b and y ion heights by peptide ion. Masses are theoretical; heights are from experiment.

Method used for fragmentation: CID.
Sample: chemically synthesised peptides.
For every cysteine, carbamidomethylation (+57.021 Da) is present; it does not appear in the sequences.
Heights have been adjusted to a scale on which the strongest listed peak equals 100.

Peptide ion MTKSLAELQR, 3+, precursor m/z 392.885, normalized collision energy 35
175.119 5 y1
208.634 2 y3++
233.095 5 b2
273.156 2 y4++
281.157 1 b5++
303.178 14 y2
308.674 3 y5++
316.675 6 b6++
361.190 3 b3
365.216 100 y6++
381.197 20 b7++
416.262 12 y3
437.739 3 b8++
472.780 13 y8++
501.768 3 b9++
523.304 53 y9++
545.304 9 y4
561.307 2 b5
616.341 2 y5
632.344 3 b6
729.425 3 y6
761.386 2 b7

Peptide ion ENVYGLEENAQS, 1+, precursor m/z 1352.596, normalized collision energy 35
548.231 3 y5
676.330 7 b6
677.274 8 y6
790.358 3 y7
805.373 17 b7
847.379 18 y8
934.415 18 b8
1010.443 34 y9
1048.458 21 b9
1109.511 9 y10
1119.495 80 b10
1247.554 100 b11

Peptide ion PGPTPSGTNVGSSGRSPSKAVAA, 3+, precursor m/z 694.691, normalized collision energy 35
353.182 4 b4
443.759 2 y9++
472.270 1 y10++
515.786 1 y11++
559.302 2 y12++
587.812 4 y13++
637.347 5 y14++
643.377 13 y7
676.831 5 b15++
744.892 2 y16++
773.403 7 y17++
809.379 2 b9
816.919 5 y18++
865.445 100 y19++
886.510 2 y9
908.447 3 b10
911.956 2 b20++
915.969 7 y20++
943.532 3 y10
964.495 8 y21++
965.469 5 b11
993.006 10 y22++
1030.564 1 y11
1052.501 2 b12
1117.596 1 y12
1174.617 3 y13

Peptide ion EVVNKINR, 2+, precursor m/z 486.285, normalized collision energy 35
175.119 9 y1
229.118 30 b2
265.674 3 y4++
289.162 32 y2
322.696 32 y5++
328.187 7 b3
342.208 6 b6++
372.230 100 y6++
399.229 1 b7++
402.246 83 y3
421.764 47 y7++
442.230 27 b4
530.341 38 y4
570.325 5 b5
644.384 85 y5
683.409 11 b6
743.452 65 y6
797.452 7 b7

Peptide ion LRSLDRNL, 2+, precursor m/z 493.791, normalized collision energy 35
270.192 3 b2
357.224 2 b3
371.222 11 b6++
402.246 21 y3
428.243 27 b7++
437.249 100 y7++
470.309 2 b4
517.273 2 y4
585.336 23 b5
630.357 2 y5
717.389 10 y6

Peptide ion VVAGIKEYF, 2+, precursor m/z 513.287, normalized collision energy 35
166.086 12 y1
199.144 28 b2
270.181 7 b3
327.203 3 b4
329.150 5 y2
414.219 5 y7++
430.747 21 b8++
440.287 16 b5
463.753 2 y8++
568.382 2 b6
586.287 15 y4
697.424 6 b7
699.371 5 y5
756.393 17 y6
827.430 100 y7
860.488 32 b8
926.498 2 y8

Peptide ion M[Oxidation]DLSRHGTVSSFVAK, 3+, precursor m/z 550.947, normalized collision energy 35
218.150 9 y2
263.070 17 b2
317.218 4 y3
369.213 2 y7++
376.154 13 b3
378.677 20 b6++
407.187 15 b7++
457.711 41 b8++
463.186 24 b4
464.287 7 y4
507.245 17 b9++
516.777 9 y10++
594.828 7 y11++
619.287 7 b5
638.351 100 y6
667.812 20 b12++
694.886 78 y13++
717.346 39 b13++
737.419 28 y7
752.864 57 b14++
756.346 11 b6
838.467 13 y8
895.488 22 y9

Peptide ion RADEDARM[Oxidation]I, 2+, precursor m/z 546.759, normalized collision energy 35
343.172 17 b3
407.694 12 b7++
472.215 8 b4
481.211 21 b8++
506.276 83 y4
587.242 100 b5
750.345 8 y6

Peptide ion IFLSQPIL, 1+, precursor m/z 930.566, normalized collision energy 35
261.160 2 b2
342.239 22 y3
374.244 14 b3
461.276 7 b4
470.297 8 y4
557.329 9 y5
589.334 100 b5
670.413 13 y6
686.387 25 b6
799.471 91 b7
817.482 87 y7